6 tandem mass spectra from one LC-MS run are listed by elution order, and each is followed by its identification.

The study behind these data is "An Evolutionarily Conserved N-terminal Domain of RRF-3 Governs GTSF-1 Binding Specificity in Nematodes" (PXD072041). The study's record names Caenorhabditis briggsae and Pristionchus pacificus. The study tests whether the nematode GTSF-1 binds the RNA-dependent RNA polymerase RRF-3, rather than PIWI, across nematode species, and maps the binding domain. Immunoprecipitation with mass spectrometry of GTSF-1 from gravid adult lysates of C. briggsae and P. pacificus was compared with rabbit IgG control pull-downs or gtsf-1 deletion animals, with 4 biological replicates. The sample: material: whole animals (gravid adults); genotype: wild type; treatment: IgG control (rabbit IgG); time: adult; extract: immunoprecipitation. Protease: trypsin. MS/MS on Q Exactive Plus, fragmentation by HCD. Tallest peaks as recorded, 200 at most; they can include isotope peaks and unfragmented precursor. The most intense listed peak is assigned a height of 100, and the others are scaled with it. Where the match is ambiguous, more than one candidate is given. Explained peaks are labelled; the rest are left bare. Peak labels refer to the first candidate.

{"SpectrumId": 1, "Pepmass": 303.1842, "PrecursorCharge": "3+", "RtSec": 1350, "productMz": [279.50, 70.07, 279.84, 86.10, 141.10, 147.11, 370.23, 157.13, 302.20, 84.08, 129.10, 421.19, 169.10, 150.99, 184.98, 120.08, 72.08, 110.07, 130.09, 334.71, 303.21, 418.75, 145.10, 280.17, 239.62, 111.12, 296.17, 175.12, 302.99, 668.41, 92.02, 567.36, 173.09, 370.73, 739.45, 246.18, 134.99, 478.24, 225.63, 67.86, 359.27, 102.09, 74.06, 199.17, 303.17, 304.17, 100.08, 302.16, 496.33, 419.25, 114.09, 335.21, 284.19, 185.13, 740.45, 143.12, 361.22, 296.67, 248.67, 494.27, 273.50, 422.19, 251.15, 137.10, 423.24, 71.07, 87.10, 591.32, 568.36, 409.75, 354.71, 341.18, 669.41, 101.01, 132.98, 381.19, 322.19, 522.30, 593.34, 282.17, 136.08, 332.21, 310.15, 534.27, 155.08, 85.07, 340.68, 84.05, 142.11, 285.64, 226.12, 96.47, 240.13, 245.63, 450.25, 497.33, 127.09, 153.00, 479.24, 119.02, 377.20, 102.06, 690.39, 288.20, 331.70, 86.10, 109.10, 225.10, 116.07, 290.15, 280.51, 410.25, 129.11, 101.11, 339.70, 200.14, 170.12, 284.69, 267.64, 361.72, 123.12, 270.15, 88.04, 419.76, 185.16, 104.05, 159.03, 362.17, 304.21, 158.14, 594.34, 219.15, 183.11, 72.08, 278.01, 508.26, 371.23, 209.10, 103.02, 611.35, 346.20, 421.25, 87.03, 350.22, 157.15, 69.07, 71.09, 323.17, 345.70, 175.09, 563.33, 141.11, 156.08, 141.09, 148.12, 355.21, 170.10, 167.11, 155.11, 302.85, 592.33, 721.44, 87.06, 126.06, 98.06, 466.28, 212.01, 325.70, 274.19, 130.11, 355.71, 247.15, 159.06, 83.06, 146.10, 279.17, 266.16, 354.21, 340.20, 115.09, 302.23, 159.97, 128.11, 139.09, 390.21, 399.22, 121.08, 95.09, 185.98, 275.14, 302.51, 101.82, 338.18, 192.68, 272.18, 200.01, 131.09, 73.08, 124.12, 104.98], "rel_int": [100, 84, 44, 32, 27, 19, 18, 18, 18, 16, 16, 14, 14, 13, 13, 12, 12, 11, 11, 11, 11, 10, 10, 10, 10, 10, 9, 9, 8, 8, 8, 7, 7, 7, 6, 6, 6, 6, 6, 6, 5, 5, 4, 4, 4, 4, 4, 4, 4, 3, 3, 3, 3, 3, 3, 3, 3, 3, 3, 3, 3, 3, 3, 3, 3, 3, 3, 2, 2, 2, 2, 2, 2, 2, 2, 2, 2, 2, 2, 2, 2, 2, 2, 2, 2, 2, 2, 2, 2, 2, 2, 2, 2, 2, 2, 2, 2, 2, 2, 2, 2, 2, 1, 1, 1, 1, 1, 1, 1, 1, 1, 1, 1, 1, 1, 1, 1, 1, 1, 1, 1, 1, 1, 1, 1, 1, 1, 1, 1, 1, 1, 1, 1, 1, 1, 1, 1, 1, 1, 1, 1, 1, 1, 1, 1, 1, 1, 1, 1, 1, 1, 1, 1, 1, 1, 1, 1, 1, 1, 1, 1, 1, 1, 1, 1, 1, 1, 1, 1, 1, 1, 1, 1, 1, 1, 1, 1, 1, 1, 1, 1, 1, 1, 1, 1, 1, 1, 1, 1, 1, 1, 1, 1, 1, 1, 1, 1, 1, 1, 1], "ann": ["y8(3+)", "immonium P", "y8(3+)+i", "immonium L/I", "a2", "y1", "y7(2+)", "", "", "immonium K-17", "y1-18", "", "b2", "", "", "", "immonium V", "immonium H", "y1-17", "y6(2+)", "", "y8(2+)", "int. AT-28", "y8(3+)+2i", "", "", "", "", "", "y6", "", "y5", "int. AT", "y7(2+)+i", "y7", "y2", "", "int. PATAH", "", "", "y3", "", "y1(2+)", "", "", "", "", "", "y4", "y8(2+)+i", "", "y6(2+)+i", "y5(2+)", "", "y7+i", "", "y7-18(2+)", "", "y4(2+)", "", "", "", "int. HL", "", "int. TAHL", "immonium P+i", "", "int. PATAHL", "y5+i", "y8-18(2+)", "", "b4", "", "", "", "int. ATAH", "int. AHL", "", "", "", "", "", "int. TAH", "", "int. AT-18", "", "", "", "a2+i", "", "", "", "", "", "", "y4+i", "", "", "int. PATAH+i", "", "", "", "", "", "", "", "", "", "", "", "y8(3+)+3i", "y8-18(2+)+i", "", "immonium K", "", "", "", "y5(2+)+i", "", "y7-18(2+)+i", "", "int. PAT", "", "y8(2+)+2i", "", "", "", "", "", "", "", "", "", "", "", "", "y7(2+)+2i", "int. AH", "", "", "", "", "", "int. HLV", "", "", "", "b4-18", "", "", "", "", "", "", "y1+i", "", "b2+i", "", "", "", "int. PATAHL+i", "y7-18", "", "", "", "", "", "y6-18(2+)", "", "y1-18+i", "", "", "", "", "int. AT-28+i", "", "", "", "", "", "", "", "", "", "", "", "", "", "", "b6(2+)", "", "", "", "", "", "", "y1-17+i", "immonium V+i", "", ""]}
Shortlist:
- APATAHLVK: 99%

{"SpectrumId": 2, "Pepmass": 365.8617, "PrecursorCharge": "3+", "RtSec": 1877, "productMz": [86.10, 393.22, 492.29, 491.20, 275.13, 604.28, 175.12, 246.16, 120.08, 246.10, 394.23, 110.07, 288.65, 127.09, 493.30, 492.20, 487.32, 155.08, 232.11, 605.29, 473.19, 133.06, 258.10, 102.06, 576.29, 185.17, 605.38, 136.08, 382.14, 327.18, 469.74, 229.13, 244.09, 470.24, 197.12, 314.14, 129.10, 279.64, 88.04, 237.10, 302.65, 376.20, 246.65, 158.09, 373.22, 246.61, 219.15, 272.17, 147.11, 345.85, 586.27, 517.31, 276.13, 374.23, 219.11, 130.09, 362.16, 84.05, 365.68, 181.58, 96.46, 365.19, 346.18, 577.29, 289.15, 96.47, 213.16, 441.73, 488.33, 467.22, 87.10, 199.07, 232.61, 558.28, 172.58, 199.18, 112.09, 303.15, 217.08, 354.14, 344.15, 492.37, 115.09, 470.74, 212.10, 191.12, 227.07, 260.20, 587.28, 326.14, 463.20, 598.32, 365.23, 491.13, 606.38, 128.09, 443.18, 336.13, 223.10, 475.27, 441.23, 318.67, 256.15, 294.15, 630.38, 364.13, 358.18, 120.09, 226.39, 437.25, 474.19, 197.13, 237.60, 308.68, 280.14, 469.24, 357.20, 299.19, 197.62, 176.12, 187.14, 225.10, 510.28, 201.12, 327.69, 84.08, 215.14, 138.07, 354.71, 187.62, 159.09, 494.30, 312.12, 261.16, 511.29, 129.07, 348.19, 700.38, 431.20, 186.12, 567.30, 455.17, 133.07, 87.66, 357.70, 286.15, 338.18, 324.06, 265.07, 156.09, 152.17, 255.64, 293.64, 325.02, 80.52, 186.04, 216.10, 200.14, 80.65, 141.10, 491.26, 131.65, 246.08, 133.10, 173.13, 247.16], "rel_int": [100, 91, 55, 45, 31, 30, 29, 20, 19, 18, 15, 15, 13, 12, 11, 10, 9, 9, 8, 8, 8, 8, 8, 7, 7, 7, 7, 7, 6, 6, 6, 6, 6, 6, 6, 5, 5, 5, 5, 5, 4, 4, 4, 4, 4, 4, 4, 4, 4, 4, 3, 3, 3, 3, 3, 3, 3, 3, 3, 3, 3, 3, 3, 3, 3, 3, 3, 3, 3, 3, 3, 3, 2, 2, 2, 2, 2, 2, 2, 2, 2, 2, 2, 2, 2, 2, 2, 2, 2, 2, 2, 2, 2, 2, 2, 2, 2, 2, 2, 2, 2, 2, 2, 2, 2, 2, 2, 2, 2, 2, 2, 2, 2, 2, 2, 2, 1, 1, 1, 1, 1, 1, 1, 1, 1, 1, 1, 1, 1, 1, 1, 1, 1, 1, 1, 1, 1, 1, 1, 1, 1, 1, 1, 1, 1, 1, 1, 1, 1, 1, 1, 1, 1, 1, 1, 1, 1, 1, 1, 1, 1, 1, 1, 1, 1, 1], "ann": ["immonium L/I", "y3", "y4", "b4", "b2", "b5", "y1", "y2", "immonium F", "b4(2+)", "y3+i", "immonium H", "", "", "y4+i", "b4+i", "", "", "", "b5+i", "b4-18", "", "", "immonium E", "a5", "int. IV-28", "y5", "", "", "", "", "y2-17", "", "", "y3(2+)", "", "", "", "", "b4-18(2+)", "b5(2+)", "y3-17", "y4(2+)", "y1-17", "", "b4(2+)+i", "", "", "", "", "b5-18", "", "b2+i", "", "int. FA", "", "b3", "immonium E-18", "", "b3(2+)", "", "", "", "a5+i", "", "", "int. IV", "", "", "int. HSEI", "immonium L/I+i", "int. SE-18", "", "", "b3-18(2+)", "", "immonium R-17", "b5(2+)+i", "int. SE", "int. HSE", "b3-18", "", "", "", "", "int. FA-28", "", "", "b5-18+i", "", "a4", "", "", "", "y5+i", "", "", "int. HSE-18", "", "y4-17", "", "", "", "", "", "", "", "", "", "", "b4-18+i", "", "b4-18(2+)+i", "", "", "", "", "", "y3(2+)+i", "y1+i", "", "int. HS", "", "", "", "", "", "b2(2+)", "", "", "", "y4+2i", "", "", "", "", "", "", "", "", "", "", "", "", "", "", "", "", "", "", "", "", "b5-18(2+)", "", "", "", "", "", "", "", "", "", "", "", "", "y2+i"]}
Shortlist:
- HHSEIVFAR: 99%

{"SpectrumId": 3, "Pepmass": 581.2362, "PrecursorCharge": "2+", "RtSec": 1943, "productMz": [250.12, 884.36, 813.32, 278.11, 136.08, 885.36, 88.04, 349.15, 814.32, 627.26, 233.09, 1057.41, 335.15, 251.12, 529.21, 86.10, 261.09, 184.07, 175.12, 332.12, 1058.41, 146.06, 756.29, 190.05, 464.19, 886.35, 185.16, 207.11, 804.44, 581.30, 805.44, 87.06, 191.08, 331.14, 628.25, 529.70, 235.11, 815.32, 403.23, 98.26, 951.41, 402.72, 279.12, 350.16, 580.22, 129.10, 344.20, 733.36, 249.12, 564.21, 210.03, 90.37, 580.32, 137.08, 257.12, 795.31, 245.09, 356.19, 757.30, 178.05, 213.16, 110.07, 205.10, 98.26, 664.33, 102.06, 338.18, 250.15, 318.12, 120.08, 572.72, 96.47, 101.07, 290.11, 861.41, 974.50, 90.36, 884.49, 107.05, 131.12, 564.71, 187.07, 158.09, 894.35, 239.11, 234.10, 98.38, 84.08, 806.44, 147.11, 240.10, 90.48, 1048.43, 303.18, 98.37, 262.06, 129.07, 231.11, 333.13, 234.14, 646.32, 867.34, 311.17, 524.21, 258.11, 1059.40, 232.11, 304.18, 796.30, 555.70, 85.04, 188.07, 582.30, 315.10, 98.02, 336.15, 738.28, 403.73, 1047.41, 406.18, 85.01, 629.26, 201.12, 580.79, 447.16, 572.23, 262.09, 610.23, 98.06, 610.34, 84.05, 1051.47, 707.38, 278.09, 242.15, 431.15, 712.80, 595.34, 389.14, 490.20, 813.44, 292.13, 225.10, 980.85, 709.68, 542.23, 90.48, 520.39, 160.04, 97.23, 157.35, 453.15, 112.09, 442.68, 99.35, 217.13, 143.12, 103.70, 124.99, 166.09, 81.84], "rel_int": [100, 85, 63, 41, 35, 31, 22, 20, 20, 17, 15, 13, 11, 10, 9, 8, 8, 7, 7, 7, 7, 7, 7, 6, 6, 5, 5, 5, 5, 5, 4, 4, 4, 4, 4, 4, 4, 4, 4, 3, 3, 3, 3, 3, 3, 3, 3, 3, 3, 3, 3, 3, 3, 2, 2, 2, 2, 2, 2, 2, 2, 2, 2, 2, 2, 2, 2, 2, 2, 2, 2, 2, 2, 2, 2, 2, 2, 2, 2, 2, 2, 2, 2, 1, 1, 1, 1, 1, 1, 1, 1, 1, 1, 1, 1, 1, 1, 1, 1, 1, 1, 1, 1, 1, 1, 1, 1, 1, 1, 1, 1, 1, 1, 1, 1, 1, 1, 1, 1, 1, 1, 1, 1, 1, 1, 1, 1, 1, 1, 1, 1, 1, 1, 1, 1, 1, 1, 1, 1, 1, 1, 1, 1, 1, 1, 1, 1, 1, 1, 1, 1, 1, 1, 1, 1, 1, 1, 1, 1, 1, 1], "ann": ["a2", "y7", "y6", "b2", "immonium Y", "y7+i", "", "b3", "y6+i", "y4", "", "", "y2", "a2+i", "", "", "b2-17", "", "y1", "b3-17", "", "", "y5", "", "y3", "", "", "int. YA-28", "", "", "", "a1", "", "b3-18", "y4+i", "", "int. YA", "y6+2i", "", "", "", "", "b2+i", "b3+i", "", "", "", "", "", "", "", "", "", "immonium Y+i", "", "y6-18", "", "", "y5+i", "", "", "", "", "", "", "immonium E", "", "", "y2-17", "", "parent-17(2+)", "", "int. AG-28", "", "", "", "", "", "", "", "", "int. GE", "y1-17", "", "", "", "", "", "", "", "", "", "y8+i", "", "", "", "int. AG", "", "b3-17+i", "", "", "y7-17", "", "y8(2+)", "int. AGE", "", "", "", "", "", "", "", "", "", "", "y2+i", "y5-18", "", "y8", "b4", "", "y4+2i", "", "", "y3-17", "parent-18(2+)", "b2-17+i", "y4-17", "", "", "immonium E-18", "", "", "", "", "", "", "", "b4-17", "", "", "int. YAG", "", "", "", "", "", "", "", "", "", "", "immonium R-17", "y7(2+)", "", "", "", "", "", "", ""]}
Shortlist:
- NYAGEYEC[Carbamidomethyl]R: 99%

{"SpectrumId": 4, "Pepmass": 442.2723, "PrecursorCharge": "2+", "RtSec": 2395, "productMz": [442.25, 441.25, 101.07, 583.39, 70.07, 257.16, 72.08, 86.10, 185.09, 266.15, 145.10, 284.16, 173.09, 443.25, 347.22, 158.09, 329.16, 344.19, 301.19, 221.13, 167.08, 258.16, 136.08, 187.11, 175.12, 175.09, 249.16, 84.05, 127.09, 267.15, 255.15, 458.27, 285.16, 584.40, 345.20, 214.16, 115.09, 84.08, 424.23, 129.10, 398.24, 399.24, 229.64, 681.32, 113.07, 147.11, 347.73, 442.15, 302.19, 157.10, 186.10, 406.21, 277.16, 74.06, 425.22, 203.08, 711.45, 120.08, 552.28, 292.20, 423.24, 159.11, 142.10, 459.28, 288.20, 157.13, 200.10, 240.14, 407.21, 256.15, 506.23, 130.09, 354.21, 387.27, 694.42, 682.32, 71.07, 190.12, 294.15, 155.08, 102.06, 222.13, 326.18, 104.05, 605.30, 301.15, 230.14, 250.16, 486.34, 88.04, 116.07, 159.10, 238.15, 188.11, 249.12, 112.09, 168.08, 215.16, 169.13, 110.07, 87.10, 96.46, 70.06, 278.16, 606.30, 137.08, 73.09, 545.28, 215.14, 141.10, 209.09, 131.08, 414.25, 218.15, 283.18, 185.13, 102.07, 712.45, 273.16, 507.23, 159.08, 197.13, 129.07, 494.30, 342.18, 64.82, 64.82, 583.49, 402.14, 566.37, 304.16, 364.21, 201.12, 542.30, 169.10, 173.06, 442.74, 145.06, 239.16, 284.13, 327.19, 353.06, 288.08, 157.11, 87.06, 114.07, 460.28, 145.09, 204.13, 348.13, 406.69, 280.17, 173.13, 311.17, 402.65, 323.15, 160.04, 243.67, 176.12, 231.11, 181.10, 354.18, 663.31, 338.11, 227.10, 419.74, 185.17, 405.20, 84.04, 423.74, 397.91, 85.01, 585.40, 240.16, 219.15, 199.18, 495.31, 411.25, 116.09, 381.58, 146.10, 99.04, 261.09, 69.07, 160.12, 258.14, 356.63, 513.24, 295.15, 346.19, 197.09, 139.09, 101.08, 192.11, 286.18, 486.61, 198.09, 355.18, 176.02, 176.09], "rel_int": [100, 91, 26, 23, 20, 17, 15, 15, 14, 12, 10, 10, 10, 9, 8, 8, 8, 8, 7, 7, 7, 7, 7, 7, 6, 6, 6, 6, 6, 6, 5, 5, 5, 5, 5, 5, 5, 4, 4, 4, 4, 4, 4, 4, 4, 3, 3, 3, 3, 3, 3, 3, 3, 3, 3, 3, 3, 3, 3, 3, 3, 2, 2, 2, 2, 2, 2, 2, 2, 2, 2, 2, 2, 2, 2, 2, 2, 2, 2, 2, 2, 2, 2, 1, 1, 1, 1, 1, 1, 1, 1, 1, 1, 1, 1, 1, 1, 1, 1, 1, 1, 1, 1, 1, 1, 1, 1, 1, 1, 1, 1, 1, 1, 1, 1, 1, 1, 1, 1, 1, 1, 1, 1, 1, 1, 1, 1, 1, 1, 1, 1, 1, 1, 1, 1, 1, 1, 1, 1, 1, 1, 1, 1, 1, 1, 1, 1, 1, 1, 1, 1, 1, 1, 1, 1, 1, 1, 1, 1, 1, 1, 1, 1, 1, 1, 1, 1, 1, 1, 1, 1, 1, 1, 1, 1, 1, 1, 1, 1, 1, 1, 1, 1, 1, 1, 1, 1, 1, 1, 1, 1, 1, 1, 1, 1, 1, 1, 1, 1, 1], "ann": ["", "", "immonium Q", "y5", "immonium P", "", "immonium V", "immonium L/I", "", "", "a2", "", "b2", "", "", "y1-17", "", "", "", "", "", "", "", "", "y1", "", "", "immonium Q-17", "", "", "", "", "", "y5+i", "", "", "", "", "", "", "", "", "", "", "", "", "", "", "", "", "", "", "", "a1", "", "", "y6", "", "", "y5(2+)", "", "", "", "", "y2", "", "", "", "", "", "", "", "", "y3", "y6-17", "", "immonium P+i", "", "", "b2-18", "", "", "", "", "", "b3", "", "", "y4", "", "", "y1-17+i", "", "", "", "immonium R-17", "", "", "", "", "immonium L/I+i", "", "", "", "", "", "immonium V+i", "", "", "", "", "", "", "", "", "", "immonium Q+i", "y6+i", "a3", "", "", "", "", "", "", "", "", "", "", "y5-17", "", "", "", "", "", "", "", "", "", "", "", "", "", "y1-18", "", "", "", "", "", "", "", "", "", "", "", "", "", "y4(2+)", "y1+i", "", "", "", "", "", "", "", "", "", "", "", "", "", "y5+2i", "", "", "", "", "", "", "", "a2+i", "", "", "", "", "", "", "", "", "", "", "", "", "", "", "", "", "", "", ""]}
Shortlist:
- TAQPVVLR: 99%

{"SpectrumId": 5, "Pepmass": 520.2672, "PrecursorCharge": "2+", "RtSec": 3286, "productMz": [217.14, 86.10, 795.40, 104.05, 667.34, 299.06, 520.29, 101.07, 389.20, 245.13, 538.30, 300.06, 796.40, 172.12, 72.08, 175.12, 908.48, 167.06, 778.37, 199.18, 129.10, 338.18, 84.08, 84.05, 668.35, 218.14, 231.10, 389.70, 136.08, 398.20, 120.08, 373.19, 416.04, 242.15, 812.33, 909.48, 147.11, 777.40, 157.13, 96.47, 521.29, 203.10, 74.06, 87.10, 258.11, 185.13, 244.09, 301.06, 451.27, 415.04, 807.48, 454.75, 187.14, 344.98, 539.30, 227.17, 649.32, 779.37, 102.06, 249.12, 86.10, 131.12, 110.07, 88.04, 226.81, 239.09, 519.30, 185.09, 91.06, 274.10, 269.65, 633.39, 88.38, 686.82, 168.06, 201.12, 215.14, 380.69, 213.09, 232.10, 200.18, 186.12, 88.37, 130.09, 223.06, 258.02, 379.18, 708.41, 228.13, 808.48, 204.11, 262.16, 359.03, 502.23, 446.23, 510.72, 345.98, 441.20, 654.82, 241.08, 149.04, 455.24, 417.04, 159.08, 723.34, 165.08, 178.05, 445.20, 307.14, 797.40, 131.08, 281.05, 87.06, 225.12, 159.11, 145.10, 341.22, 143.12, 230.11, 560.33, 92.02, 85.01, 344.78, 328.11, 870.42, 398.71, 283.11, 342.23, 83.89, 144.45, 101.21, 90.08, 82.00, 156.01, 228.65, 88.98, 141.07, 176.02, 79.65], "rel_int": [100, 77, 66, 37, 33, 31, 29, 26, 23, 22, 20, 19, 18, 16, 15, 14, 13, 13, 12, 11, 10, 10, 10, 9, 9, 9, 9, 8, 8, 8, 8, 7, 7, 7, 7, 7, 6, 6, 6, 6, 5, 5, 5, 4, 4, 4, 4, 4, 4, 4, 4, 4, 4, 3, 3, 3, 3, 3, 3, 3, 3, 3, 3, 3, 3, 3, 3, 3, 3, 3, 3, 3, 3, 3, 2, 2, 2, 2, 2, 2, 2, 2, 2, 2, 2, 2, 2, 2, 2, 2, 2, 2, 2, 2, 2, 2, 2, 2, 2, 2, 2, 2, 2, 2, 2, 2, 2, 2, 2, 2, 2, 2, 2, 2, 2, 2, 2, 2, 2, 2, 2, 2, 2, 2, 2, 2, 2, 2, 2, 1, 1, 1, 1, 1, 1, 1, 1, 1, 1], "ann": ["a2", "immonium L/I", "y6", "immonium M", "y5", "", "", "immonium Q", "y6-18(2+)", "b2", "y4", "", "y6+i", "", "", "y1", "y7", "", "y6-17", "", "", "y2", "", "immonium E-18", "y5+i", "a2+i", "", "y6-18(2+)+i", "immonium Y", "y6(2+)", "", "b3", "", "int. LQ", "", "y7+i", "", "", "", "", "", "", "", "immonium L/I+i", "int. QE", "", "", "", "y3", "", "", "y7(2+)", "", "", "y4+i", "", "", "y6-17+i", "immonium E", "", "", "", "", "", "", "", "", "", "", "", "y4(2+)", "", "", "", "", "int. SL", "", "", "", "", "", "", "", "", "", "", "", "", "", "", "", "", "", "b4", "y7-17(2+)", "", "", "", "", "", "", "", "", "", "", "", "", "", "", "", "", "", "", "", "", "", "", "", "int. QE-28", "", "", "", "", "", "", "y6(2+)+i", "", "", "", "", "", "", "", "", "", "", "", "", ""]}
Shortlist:
- MLQESLYR: 99%

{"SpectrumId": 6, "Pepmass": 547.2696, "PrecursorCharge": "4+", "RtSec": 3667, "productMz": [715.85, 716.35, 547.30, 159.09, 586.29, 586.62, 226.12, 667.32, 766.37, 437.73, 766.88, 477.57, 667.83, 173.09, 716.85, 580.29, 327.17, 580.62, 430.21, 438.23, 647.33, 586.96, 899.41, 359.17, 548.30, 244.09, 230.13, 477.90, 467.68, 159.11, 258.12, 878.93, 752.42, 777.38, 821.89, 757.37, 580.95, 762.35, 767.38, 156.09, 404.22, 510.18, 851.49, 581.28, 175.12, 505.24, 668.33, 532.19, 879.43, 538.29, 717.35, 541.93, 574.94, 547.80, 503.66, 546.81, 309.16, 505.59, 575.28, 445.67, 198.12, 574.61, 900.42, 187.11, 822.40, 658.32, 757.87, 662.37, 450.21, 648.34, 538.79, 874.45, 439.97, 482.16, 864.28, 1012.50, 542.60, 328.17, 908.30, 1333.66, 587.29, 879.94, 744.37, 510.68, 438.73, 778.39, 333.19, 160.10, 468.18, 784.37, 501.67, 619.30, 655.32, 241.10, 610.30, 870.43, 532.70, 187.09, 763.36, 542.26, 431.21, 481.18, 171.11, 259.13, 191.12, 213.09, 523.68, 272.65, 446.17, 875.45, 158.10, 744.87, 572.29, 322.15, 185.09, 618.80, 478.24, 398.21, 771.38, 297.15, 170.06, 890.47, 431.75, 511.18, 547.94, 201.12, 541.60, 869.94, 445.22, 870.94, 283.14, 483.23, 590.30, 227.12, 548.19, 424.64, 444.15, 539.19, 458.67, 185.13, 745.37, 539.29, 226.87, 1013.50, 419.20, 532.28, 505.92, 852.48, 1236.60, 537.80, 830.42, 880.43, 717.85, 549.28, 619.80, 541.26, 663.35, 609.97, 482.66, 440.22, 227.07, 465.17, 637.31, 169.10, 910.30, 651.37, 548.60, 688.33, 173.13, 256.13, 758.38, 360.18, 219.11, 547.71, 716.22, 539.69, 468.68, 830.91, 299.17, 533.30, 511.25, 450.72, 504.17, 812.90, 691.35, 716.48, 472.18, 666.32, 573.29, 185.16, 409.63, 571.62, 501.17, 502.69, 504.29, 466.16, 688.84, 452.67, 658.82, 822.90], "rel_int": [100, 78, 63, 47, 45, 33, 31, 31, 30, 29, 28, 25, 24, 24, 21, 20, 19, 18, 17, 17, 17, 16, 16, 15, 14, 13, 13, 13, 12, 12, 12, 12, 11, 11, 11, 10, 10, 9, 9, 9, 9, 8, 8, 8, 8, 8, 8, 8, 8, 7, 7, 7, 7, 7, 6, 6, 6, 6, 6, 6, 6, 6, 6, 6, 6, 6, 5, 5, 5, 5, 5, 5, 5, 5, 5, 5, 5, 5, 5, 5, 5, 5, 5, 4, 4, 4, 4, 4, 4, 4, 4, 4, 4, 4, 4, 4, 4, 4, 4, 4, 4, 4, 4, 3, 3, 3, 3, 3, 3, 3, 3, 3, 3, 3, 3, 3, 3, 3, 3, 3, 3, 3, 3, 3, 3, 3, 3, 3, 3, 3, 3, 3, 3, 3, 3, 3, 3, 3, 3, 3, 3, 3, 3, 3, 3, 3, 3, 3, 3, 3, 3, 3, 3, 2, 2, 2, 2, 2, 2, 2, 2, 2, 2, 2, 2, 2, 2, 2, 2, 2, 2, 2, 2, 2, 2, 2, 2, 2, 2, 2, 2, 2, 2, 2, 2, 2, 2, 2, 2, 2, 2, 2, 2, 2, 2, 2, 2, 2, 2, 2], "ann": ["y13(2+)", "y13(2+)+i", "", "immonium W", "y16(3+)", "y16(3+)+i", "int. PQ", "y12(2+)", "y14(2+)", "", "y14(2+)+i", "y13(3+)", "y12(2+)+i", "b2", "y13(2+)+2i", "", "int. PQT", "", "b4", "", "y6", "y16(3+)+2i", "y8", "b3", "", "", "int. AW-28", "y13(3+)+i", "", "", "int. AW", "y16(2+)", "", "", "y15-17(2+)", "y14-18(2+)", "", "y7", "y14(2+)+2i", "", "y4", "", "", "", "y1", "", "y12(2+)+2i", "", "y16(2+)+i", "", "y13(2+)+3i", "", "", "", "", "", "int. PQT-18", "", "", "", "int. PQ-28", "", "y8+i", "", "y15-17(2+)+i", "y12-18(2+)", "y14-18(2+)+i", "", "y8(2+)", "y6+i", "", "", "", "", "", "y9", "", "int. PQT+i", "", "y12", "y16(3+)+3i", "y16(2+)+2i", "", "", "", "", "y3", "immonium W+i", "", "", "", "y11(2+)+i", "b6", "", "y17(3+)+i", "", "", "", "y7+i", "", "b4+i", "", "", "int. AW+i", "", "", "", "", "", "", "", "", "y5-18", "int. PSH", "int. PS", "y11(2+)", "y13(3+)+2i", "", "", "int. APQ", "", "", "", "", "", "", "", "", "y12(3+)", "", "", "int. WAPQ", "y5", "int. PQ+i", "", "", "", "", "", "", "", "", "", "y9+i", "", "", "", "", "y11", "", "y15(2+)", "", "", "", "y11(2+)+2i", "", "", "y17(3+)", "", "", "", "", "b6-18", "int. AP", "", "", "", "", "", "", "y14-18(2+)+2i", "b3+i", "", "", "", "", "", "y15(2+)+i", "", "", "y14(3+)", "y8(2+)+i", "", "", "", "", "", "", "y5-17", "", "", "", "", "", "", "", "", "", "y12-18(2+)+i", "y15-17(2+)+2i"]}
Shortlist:
- TAWAPQTPPSHIHDGWASAR: 99%